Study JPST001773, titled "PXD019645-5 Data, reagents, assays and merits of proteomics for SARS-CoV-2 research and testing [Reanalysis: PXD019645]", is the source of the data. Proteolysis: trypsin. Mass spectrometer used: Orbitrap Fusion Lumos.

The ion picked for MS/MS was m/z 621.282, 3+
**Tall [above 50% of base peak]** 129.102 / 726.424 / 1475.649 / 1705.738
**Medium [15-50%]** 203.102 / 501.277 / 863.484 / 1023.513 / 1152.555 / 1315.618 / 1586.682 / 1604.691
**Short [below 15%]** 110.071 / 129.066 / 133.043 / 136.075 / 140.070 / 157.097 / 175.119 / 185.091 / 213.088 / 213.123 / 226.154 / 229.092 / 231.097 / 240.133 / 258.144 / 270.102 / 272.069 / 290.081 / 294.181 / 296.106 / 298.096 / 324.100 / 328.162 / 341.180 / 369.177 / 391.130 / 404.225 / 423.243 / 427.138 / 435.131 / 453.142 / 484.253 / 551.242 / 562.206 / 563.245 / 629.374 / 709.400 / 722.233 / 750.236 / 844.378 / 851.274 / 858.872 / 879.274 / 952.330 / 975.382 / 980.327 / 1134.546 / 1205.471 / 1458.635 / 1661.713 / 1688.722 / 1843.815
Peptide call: GVTEC(+57.02)YEC(+57.02)HPKPTQR
Probability correct: 0.99
Also possible: none found
Formula: C77H120N24O26S2
Theoretical neutral mass: 1860.8247 Da
Matched intensity: 89%
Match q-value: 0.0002
Neutral mass: 1860.824 Da
Peak assignments: {"175.119": "y1+ +R", "404.225": "y3+ +TQ", "501.277": "y4+ +P", "629.374": "y5+ +K", "726.424": "y6+ +P", "863.484": "y7+ +H", "1023.513": "y8+ +C(+57.02)", "1152.555": "y9+ +E", "1315.618": "y10+ +Y", "1475.649": "y11+ +C(+57.02)", "1604.691": "y12+ +E", "1705.738": "y13+ +T", "157.097": "b2+ +GV", "258.144": "b3+ +T", "484.253": "y4-NH3+", "709.400": "y6-NH3+", "423.243": "y7-H2O++", "1134.546": "y9-H2O+", "1586.682": "y12-H2O+", "1688.722": "y13-NH3+", "240.133": "b3-H2O+", "369.177": "b4-H2O+", "129.102": "a2+", "203.102": "int. TE-CO", "213.088": "int. TE-H2O", "226.154": "int. PK", "231.097": "int. TE", "270.102": "int. C(+57.02)H-CO", "272.069": "int. EC(+57.02)-H2O", "290.081": "int. EC(+57.02)", "296.106": "int. C(+57.02)Y-CO", "298.096": "int. C(+57.02)H", "324.100": "int. C(+57.02)Y", "391.130": "int. TEC(+57.02)", "427.138": "int. EC(+57.02)H", "435.131": "int. EC(+57.02)Y-H2O", "453.142": "int. EC(+57.02)Y", "110.071": "H immonium", "133.043": "C(cam) immonium", "136.075": "Y immonium"}